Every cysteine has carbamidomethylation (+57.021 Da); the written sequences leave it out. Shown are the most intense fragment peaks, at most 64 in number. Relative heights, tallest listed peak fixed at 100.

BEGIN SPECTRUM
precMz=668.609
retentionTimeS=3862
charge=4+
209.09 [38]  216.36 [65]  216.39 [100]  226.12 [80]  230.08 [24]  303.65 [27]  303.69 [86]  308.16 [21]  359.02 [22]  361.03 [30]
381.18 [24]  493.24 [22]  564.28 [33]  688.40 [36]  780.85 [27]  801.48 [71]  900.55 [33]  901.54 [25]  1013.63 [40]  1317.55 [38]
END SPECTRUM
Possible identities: {"NKPTFTPHTDTGDFVIVINAEKVK": "possible"}
Peaks accounted for: b2-NH3 226.12 | y6 688.40 | y7 801.48 | y8 900.55 | y9 1013.63

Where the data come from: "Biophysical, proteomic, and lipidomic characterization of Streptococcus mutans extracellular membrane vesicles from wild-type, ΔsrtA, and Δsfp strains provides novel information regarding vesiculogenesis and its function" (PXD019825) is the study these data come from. Taxonomy: Streptococcus mutans serotype C. The sample: material: cytoplasmic membrane; medium: Terleckyj defined medium; genotype: wild type. Cleaved with trypsin. Instrument of acquisition: Q Exactive HF.